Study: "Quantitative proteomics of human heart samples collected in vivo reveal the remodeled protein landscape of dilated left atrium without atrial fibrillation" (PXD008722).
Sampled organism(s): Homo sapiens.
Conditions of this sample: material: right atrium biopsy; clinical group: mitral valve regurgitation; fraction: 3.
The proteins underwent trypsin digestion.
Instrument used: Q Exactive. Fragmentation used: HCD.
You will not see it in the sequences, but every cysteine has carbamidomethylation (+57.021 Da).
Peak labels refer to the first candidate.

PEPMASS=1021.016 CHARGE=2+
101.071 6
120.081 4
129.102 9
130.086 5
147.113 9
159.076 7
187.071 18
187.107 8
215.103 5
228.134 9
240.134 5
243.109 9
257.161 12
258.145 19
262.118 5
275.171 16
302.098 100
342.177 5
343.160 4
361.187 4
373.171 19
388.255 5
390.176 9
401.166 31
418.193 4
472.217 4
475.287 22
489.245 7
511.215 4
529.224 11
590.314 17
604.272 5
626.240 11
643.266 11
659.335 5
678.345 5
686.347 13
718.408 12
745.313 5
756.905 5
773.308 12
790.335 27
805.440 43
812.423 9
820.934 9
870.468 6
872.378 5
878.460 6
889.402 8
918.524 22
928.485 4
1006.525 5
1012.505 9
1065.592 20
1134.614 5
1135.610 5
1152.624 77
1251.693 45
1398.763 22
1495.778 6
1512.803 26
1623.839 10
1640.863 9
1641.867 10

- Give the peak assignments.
  147.113 y1 +K, 275.171 y2 +Q, 388.255 y3 +I, 475.287 y4 +S, 590.314 y5 +D, 718.408 y6 +K, 805.440 y7 +S, 918.524 y8 +I, 1065.592 y9 +F, 1152.624 y10 +S, 1251.693 y11 +V, 1398.763 y12 +F, 1512.803 y13 +N, 756.905 y13^2+, 1640.863 y14 +Q, 820.934 y14^2+, 870.468 y15^2+ +V, 187.071 b2 +DA, 302.098 b3 +D, 401.166 b4 +V, 529.224 b5 +Q, 643.266 b6 +N, 790.335 b7 +F, 889.402 b8 +V, 129.102 y1-H2O, 130.086 y1-NH3, 257.161 y2-H2O, 258.145 y2-NH3, 1134.614 y10-H2O, 1495.778 y13-NH3, 1623.839 y14-NH3, 812.423 y14-NH3^2+, 511.215 b5-H2O, 626.240 b6-NH3, 773.308 b7-NH3, 872.378 b8-NH3, 159.076 a2, 373.171 a4, 1012.505 precursor-NH3^2+, 187.107 int(VS), 215.103 int(DV), 228.134 int(VQ), 243.109 int(QN), 262.118 int(NF), 342.177 int(VQN), 343.160 int(DVQ), 361.187 int(NFV), 390.176 int(QNF), 418.193 int(SKDS), 489.245 int(VQNF), 101.071 immonium Q, 120.081 immonium F, 1135.610 y10-H2O M+1, 1641.867 y14 M+1

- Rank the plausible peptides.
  {"DADVQNFVSFISKDSIQK": 0.99}

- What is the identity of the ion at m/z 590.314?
  You are looking at y5 at m/z 590.314, which corresponds to the last 5 residues (DSIQK), charge 1+.